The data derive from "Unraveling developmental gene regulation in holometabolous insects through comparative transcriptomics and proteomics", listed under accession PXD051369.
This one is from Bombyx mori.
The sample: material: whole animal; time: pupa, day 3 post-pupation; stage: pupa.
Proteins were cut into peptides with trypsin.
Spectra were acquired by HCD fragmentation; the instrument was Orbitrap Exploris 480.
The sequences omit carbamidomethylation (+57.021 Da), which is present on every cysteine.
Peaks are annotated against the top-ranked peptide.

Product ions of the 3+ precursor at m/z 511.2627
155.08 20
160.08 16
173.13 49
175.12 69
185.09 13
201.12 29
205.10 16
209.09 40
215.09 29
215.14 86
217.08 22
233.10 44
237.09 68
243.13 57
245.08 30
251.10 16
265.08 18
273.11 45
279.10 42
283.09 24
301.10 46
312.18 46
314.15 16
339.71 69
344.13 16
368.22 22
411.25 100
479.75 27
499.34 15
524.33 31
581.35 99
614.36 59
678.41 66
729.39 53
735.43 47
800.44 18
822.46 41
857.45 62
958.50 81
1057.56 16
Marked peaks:
499.34: y4
614.36: y5 +D
729.39: y6 +N(deam)
800.44: y7 +A
857.45: y8 +G
958.50: y9 +T
479.75: y9++
1057.56: y10 +V
243.13: b2 +IE
215.14: a2
Call: IEMTVTGAN(deam)DRPVK (99%)
Calculated monoisotopic mass: 1530.7712 Da
Share of listed intensity explained: 29%
Cleavages seen: 8 of 13
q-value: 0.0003
Protein match: Peptidyl-prolyl cis-trans isomerase (733019, Q1HPL6)
Residues: 168-181
Residues the ladder does not order: I1-E2, M3-T4, R11-K14